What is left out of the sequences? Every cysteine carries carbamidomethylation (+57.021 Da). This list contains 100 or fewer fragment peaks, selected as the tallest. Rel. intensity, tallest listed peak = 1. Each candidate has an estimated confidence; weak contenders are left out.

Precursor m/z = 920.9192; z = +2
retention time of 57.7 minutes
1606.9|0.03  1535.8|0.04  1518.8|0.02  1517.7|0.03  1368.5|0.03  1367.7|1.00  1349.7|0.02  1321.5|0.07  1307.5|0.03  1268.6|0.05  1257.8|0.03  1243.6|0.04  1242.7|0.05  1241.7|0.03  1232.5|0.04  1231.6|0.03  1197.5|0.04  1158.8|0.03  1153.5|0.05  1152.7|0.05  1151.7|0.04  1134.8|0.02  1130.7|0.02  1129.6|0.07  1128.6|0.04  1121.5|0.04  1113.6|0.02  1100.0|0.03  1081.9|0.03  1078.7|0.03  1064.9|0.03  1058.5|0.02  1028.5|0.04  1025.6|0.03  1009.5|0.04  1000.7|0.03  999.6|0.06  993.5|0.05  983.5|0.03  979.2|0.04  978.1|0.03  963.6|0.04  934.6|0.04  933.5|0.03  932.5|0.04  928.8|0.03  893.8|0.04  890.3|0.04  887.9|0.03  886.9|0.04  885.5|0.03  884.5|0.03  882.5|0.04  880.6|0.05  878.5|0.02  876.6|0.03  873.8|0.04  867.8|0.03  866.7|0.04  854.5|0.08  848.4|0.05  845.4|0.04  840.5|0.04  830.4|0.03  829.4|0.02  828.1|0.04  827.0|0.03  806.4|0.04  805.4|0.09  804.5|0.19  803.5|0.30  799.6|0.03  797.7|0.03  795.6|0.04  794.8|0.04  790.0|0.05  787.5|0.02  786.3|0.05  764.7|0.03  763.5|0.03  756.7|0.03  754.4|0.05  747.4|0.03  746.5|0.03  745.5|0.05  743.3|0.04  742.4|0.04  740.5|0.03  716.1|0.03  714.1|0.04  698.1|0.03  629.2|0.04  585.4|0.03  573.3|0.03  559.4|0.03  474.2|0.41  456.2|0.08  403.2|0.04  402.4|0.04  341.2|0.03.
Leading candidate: IGYWNEDDKFVPAATD, probability 99%
Monoisotopic mass: 1839.8315 Da
Precursor mass error: -4.2 ppm
Explained intensity: 38%
Cleavage: one end was not made by the enzyme
Stretches of unproven order: I1-W4, N5-E6, P12-A13, T15-D16
Marked peaks: y_5-H2O (456.2) | y_5 (474.2) | y_6 (573.3) | y_8-H2O (830.4) | y_8 (848.4) | b_7 (878.5) | y_9 (963.6) | b_8 (993.5) | y_10 (1078.7) | b_9 (1121.5) | b_10 (1268.6) | y_12 (1321.5) | b_11-H2O (1349.7) | b_11 (1367.7) | b_11 13C (1368.5) | b_13-H2O (1517.7) | b_13 (1535.8) | b_14 (1606.9)

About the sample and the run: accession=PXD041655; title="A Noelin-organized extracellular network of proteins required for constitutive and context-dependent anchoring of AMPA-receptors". Species listed for the study: Mus musculus and Rattus norvegicus. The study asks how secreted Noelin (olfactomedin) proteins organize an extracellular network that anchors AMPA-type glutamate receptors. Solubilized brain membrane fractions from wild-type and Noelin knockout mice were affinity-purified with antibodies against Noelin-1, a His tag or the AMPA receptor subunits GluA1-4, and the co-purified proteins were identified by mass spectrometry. Brain membranes solubilized in ComplexioLyte buffers, immunoprecipitated, run briefly on SDS-PAGE, silver-stained lanes cut into 2-3 sections, in-gel trypsin digestion; nanoLC C18 acetic acid/acetonitrile gradient, Orbitrap Elite positive mode, top-10 CID. Sample details: method: Orbitrap Elite, nanoLC-MS/MS, CID top-10, positive; genotype: wild type; treatment: affinity purification with anti-GluA1-4 antibody mix. Proteins were cut into peptides with trypsin. MS2 fragmentation method: CID. Expect fragment mass errors of up to 0.5 m/z.